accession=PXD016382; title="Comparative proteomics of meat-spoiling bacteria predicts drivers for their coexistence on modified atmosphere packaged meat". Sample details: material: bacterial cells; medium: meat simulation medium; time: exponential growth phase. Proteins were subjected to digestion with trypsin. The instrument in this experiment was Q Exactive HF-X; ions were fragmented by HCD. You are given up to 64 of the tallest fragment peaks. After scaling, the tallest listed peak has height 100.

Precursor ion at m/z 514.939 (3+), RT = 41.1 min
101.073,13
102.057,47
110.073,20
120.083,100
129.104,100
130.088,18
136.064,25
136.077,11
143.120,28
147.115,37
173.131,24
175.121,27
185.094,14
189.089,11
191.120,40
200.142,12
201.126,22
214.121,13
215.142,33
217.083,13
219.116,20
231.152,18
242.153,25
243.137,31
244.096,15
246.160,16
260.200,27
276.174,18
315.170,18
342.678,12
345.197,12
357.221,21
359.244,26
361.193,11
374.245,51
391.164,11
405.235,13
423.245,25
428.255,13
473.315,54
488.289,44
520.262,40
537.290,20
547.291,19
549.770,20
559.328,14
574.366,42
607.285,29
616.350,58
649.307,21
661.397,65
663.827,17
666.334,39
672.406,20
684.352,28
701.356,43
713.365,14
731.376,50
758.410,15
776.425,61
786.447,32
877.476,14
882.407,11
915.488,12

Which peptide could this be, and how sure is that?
{"KFFNETDSTVNLK": "99%"}

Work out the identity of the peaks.
- 147.115: y1 +K
- 260.200: y2 +L
- 374.245: y3 +N
- 473.315: y4 +V
- 574.366: y5 +T
- 661.397: y6 +S
- 776.425: y7 +D
- 877.476: y8 +T
- 276.174: b2 +KF
- 423.245: b3 +F
- 537.290: b4 +N
- 666.334: b5 +E
- 882.407: b7 +TD
- 129.104: y1-H2O
- 130.088: y1-NH3
- 357.221: y3-NH3
- 758.410: y7-H2O
- 405.235: b3-H2O
- 520.262: b4-NH3
- 649.307: b5-NH3
- 315.170: int(TVN)
- 391.164: int(FNE)
- 428.255: int(TVNL)
- 102.057: E immonium
- 120.083: F immonium

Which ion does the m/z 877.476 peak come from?
Peak m/z 877.476 -> y8: the last 8 residues (TDSTVNLK), charge 1+.

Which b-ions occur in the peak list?
b2, b3, b4, b5 and b7.

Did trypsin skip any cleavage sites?
Yes, 1; the enzyme did not cut after K1.